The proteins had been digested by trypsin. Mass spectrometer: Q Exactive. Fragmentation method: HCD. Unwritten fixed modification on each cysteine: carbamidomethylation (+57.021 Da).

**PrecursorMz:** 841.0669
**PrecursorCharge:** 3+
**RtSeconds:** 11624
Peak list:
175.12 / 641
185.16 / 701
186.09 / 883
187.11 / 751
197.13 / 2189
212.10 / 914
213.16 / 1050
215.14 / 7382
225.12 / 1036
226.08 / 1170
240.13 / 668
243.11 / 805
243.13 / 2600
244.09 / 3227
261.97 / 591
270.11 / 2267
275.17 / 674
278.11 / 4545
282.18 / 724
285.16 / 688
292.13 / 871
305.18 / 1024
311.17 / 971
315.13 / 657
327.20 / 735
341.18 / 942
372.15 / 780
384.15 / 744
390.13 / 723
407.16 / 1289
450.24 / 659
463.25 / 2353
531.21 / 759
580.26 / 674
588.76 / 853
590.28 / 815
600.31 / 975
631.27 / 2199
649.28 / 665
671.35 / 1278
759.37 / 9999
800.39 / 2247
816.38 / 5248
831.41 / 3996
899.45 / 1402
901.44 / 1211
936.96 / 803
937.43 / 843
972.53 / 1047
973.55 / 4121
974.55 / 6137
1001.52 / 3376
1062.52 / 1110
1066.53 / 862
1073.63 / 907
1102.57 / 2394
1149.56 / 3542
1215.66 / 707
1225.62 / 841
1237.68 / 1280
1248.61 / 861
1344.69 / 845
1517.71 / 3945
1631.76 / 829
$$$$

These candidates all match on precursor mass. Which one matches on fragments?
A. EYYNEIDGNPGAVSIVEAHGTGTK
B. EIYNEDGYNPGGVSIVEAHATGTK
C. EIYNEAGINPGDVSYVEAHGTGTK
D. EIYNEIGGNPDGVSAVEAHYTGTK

C
Ion types: b and y; matched: 7 for A, 4 for B, 18 for C and 5 for D.

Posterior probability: 99%
Assigned peaks:
int(VS)	187.11
int(NP)	212.10
a2	215.14
b2-H2O	225.12
int(NE-H2O)	226.08
b2	243.13
int(NE)	244.09
int(PGD)	270.11
int(YN)	278.11
int(GIN)	285.16
y3	305.18
int(NEA)	315.13
int(NEAG)	372.15
int(NPGD)	384.15
int(YNE)	407.16
y9^2	450.24
y5	463.25
y6	600.31
b5-H2O	631.27
b5	649.28
y7	671.35
y15^2	759.37
y8	800.39
y16^2	816.38
y9	899.45
y18^2	901.44
y19^2	936.96
y10	1062.52
y11	1149.56
y12	1248.61
y15	1517.71
y16	1631.76